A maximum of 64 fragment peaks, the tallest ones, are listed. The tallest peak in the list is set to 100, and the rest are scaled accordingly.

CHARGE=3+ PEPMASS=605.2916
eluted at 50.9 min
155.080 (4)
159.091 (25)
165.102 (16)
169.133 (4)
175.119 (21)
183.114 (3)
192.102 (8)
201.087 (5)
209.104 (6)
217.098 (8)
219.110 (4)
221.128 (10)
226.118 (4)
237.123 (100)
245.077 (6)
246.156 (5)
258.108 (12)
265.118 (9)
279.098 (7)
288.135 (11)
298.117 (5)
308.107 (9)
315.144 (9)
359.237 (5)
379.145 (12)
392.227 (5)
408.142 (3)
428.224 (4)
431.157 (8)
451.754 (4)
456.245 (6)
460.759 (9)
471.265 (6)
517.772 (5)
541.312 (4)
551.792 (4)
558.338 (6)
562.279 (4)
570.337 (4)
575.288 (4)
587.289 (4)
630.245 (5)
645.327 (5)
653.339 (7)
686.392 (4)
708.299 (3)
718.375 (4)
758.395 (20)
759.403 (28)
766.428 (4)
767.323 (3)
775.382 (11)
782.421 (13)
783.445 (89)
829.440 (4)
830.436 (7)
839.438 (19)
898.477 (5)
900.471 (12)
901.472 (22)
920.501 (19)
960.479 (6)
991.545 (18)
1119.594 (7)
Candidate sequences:
  TYDEWQAHPQAQALR	99%
Modifications: none
Elemental formula: C80H116N24O25
Mass error: -0.8 ppm
Bond coverage: 10 of 14
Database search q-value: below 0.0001
Observed mass: 1812.853 Da
Residues whose order the peaks leave open: T1-Y2, D3-E4, A11-Q12, A13-L14
Fragment matches: {"imm W": 159.091, "y1": 175.119, "internal-AH": 209.104, "internal-PQ": 226.118, "a2": 237.123, "internal-DE": 245.077, "b2": 265.118, "internal-YD": 279.098, "internal-WQ": 315.144, "y3": 359.237, "y7++": 392.227, "internal-YDE": 408.142, "internal-DEW": 431.157, "y8++": 460.759, "y5-NH3": 541.312, "y10-NH3++": 551.792, "y5": 558.338, "y11++": 653.339, "y6": 686.392, "y7-NH3": 766.428, "y13++": 775.382, "y7": 783.445, "y8": 920.501, "y9": 991.545, "y10": 1119.594}

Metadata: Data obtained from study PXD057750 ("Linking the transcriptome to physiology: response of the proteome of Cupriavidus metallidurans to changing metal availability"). Organism(s): Cupriavidus metallidurans CH34. The sample: medium: Tris-buffered mineral salt medium with sodium gluconate. Digestion: trypsin. Instrument = Orbitrap Exploris 480; fragmentation = HCD.